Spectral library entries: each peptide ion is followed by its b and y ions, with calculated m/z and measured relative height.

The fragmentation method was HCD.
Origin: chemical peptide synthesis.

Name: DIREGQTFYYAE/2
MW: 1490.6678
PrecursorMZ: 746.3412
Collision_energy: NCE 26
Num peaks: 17
148.060 34 y_1
219.098 73 y_2
229.118 1 b_2
382.161 28 y_3
385.219 6 b_3
400.698 3 b_7^2+
474.233 15 b_8^2+
545.224 13 y_4
555.764 25 b_9^2+
637.296 11 b_10^2+
672.815 7 b_11^2+
699.342 13 b_6
800.390 19 b_7
947.458 68 b_8
1110.521 100 b_9
1273.585 39 b_10
1344.622 8 b_11

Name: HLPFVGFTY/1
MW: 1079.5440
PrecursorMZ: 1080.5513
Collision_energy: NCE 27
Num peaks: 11
251.150 26 b_2
283.129 3 y_2
495.271 8 b_4
586.287 7 y_5
594.340 16 b_5
651.361 6 b_6
733.356 1 y_6
798.430 13 b_7
830.408 100 y_7
899.477 8 b_8
943.492 9 y_8

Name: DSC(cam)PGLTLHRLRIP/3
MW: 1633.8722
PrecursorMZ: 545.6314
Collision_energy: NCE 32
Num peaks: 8
116.071 3 y_1
203.066 3 b_2
363.097 3 b_3
503.319 3 y_8^2+
559.861 2 y_9^2+
588.372 13 y_10^2+
636.899 100 y_11^2+
716.914 9 y_12^2+

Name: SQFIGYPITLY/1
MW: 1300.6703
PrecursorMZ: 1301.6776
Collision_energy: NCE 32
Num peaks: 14
182.081 8 y_1
216.098 100 b_2
295.165 9 y_2
363.166 83 b_3
396.213 22 y_3
476.250 12 b_4
509.297 4 y_4
533.272 21 b_5
606.350 88 y_5
696.335 16 b_6
769.413 9 y_6
793.388 4 b_7
826.435 2 y_7
1007.520 1 b_9

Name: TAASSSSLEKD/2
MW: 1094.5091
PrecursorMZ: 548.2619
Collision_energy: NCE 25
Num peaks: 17
173.092 62 b_2
244.129 18 b_3
262.140 13 y_2
331.161 6 b_4
391.182 4 y_3
418.193 2 b_5
462.219 7 y_9^2+
481.743 2 b_10^2+
497.738 3 y_10^2+
504.266 3 y_4
591.298 4 y_5
678.330 8 y_6
765.362 25 y_7
834.384 8 b_9
852.395 46 y_8
923.432 100 y_9
994.469 7 y_10

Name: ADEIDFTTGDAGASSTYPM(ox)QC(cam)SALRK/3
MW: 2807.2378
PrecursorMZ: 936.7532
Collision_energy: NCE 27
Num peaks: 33
147.113 1 y_1
187.071 41 b_2
303.214 3 y_2
316.114 91 b_3
416.298 3 y_3
429.198 20 b_4
487.335 3 y_4
544.225 18 b_5
553.776 28 y_9^2+
574.367 4 y_5
635.308 5 y_10^2+
691.293 9 b_6
734.398 4 y_6
772.863 10 y_13^2+
792.341 6 b_7
808.382 7 y_14^2+
836.893 20 y_15^2+
872.411 33 y_16^2+
893.389 3 b_8
929.925 18 y_17^2+
958.435 62 y_18^2+
1008.959 77 y_19^2+
1059.483 91 y_20^2+
1065.437 3 b_10
1106.545 35 y_9
1133.017 56 y_21^2+
1190.531 100 y_22^2+
1247.073 18 y_23^2+
1269.608 8 y_10
1311.594 5 y_24^2+
1370.656 4 y_11
1457.688 4 y_12
1544.720 8 y_13

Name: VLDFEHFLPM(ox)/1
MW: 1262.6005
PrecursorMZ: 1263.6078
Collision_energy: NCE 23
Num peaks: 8
660.317 4 y_5
741.357 7 b_6
789.360 2 y_6
888.425 27 b_7
936.428 3 y_7
1001.509 100 b_8
1051.455 1 y_8
1098.562 2 b_9

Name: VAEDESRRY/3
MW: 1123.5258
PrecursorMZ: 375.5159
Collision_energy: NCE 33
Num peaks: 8
171.113 4 b_2
182.081 3 y_1
291.161 17 y_4^2+
338.182 5 y_2
355.683 34 y_5^2+
413.196 16 y_6^2+
477.717 30 y_7^2+
513.236 100 y_8^2+

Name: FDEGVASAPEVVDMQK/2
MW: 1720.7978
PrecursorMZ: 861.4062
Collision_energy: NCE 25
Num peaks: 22
147.113 2 y_1
263.103 15 b_2
275.171 2 y_2
392.145 7 b_3
406.212 4 y_3
449.167 16 b_4
521.239 12 y_4
548.235 16 b_5
619.272 9 b_6
620.307 8 y_5
706.304 4 b_7
719.376 4 y_6
730.359 4 y_14^2+
777.341 9 b_8
848.418 2 y_7
945.471 91 y_8
1016.508 31 y_9
1103.540 58 y_10
1174.577 100 y_11
1273.646 6 y_12
1330.667 11 y_13
1459.710 2 y_14